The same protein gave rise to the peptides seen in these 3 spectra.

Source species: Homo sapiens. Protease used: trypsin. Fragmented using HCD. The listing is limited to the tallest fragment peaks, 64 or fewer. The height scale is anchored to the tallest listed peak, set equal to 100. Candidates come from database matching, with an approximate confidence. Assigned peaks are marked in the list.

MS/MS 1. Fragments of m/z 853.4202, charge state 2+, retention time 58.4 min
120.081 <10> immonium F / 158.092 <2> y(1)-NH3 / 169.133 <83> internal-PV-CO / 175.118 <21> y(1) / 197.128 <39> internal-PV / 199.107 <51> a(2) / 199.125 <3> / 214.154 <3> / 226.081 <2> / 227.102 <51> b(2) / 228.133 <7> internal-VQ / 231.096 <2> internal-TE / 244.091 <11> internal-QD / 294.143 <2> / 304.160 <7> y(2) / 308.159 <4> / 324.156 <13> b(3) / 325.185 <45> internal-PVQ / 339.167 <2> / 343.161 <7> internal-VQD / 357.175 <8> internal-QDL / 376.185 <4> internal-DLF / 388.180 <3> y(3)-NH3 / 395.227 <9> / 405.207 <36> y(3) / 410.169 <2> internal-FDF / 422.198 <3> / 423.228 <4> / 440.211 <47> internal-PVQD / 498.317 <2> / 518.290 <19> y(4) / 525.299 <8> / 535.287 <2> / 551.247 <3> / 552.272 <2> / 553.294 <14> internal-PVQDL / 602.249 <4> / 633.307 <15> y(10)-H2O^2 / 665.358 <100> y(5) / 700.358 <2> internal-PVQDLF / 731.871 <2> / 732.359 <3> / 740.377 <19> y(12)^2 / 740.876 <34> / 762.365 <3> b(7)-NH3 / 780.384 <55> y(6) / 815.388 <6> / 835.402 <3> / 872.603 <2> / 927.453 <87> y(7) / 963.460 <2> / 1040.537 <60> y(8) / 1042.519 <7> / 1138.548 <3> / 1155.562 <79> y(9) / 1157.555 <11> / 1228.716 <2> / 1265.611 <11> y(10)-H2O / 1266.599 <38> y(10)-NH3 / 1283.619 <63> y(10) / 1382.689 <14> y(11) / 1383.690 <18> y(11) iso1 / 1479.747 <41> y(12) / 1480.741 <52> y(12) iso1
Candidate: PEPVQDLFDFITER (very high, 99%)

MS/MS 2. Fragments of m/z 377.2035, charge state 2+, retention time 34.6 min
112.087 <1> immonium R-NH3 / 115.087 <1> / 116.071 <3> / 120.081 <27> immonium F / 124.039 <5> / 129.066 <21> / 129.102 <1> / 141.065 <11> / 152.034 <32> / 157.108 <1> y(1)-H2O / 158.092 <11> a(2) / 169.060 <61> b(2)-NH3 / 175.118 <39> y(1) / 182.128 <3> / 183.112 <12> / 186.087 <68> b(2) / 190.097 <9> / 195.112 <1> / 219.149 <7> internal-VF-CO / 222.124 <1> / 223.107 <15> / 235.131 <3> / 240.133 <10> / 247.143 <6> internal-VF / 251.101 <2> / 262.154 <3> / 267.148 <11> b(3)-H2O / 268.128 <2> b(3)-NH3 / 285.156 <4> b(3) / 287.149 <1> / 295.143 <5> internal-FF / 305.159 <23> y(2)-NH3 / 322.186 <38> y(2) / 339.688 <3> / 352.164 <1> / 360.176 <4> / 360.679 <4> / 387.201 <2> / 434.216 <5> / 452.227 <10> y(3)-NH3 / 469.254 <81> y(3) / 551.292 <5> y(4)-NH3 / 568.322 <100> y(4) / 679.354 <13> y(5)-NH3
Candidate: GQVFFR (high, 95%)

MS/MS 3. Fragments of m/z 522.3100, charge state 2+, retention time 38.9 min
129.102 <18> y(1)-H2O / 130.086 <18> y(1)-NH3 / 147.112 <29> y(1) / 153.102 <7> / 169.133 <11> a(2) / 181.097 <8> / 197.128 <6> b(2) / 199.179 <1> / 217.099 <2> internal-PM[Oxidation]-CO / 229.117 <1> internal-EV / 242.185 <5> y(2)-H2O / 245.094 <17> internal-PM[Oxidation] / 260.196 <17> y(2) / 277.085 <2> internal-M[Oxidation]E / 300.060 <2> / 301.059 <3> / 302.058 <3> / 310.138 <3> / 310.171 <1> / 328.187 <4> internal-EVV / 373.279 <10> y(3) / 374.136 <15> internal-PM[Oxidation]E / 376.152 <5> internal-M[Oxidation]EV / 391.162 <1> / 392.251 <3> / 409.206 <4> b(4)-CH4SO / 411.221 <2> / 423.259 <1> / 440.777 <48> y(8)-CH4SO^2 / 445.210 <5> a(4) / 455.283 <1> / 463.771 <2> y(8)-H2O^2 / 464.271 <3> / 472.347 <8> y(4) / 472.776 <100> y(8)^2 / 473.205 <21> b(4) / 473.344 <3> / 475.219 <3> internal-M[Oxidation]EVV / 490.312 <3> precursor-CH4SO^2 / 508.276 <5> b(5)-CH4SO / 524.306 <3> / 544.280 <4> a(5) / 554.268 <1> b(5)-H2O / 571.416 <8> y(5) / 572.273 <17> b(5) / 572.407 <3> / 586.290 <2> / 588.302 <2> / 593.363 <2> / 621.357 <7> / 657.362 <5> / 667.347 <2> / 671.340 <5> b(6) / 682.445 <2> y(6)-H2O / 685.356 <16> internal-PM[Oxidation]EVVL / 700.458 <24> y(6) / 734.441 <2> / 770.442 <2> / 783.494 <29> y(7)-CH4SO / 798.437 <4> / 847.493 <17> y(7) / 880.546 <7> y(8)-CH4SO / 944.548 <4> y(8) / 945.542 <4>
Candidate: VPM[Oxidation]EVVLLK (very high, 99%)

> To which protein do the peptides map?
Serine/threonine-protein kinase pim-1 (PIM1, P11309).

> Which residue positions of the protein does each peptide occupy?
VPMEVVLLK (86-94), PEPVQDLFDFITER (123-136), GQVFFR (251-256).

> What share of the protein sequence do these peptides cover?
9% (29 of 313 residues).